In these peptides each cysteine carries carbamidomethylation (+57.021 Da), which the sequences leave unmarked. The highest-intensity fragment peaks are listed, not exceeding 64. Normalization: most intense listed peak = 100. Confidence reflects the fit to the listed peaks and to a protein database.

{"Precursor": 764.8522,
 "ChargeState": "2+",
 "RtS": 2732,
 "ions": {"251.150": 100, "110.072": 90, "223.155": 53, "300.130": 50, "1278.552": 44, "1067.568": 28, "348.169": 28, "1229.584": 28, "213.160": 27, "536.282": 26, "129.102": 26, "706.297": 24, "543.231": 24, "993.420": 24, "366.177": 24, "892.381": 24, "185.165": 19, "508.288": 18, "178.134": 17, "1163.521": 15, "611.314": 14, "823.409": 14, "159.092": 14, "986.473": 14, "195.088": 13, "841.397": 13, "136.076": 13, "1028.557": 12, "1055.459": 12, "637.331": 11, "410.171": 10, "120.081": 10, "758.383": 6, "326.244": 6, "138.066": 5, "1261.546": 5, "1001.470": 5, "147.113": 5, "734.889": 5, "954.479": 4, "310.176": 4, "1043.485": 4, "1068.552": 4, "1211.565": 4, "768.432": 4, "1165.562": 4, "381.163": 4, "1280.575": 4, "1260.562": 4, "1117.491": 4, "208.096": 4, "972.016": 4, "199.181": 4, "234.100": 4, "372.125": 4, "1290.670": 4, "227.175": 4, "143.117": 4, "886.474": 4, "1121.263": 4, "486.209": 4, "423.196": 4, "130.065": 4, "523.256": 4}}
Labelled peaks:
y_3+: 300.130
y_4+: 486.209
y_5+: 543.231
y_6+: 706.297
y_7+: 892.381
y_8+: 993.420
y_10+: 1163.521
y_11+: 1278.552
b_2+: 251.150
b_3+: 366.177
b_4+: 423.196
b_5+: 536.282
b_6+: 637.331
b_7+: 823.409
b_8+: 986.473
b_9+: 1043.485
b_10+: 1229.584
b_3-H2O+: 348.169
b_10-H2O+: 1211.565
a_2+: 223.155
a_5+: 508.288
int(HG): 195.088
imm(H): 110.072
imm(Y): 136.076
imm(W): 159.092
Putative peptide: HLDGITWYGWHGS [near certain, 99%]
PTMs: none
Monoisotopic mass: 1527.6895 Da
Precursor error: +0.2 ppm
Cleavages seen: 9 of 12
Protein match: Angiopoietin-related protein 7 (ANGPTL7, O43827)
Position in protein: 316-328
Precursor neutral mass: 1527.690 Da
Order not shown by the fragments: H1-L2, H11-S13

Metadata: Origin (species): Homo sapiens. MS/MS fragmentation: HCD.